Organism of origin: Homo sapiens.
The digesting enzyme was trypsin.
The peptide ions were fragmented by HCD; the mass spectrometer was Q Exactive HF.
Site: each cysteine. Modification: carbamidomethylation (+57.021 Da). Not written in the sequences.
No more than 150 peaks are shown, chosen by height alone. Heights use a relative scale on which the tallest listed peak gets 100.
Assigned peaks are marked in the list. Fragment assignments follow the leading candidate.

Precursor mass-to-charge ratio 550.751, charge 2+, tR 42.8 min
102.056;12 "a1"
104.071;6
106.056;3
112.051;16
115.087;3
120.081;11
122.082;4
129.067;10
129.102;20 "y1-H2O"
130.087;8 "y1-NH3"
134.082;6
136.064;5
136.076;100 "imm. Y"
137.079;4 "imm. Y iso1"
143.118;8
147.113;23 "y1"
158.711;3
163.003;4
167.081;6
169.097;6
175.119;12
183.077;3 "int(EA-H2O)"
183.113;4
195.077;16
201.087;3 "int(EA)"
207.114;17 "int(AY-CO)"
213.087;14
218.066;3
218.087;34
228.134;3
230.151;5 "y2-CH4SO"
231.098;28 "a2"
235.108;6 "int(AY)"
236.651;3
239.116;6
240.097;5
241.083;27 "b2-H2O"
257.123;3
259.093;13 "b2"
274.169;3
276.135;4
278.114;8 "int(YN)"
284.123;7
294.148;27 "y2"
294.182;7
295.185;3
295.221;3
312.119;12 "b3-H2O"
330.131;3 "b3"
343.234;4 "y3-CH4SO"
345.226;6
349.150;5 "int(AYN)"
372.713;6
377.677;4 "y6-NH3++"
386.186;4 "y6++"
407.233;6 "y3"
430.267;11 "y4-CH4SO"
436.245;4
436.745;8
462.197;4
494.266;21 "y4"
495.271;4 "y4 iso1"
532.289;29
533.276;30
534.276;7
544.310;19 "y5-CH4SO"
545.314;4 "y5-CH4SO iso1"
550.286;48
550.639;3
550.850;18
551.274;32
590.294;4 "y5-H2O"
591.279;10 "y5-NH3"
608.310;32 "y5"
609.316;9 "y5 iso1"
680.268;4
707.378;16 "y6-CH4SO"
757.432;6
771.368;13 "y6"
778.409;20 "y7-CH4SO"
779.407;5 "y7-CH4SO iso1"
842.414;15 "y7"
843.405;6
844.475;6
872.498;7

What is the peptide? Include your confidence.
- EEAYNSLM[Oxidation]K - 0.99

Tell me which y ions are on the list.
y1, y2, y3, y4, y5, y6 and y7.

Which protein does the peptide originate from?
Leucine-rich PPR motif-containing protein, mitochondrial (LRPPRC, P42704), residues 1318 to 1326.